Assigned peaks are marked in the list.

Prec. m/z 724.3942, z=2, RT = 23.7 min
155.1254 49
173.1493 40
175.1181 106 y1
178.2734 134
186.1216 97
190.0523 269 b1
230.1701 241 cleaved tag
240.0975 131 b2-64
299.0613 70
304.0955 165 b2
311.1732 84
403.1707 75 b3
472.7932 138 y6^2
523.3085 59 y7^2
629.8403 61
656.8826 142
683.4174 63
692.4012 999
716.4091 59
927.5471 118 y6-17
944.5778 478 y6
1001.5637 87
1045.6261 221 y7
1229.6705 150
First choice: (ac)-M(ox)NVTPEVK(tmt)SR - very high
Modified residues: acetylation on the N-terminus, oxidation on M1 and a TMT 6/10/11-plex tag on K8 | Theoretical neutral mass: 1446.7704 Da | Precursor error: +2.4 ppm | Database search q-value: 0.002 | Source protein: G patch domain-containing protein 4 (GPATCH4, Q5T3I0) | Taxon: Homo sapiens | Observed mass: 1446.774 Da

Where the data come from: The study's record names Homo sapiens and Rattus norvegicus. The protease used was Arg-C. These are HCD spectra acquired on Orbitrap Fusion Lumos.